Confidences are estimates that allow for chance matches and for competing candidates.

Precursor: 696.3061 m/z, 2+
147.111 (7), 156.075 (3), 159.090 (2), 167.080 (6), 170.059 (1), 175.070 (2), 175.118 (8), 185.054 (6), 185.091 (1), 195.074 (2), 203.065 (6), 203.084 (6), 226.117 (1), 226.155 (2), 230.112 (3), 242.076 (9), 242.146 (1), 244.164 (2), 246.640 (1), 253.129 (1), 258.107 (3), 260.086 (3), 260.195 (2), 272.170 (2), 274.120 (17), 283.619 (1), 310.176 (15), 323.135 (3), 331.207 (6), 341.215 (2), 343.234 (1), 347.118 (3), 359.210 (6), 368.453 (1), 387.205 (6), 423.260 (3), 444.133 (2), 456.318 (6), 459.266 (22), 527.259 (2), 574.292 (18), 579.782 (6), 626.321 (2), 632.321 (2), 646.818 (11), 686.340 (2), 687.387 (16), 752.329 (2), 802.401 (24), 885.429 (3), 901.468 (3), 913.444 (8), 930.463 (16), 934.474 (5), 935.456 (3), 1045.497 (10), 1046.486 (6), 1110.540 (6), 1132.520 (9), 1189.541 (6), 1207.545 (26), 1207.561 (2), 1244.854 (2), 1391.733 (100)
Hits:
* DSGSDQDLDGAGVR	secure
Chemical formula: C53H86N18O26; Monoisotopic mass: 1390.5961 Da; Error: +1.1 ppm; Matched intensity: 34%; Cleavages seen: 9 of 13; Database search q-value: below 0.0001; Protein: Zinc finger CCCH domain-containing protein 18 (ZC3H18, Q86VM9); Location: 31-44
Labelled peaks:
175.12 → y_1
331.21 → y_3
459.27 → y_5
574.29 → y_6
802.40 → y_8
930.46 → y_9
1045.50 → y_10
1132.52 → y_11
1189.54 → y_12
203.07 → b_2
260.09 → b_3
347.12 → b_4
913.44 → y_9-NH3
185.05 → b_2-H2O
242.08 → b_3-H2O
444.13 → b_5-H2O
175.07 → a_2

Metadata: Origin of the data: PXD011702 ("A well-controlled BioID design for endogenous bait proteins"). The sample material stems from Homo sapiens. The sample: strain: HCT116; material: cells; treatment: doxorubicin and biotin; dose: doxorubicin 1 µM; biotin 50 µM; time: 24 h; medium: McCoy's 5A with dialyzed FBS; extract: streptavidin enrichment of biotinylated proteins. Protease used: trypsin. Source instrument: Q Exactive. Where isotope peaks gave a fragment's charge, it was converted to its singly charged m/z.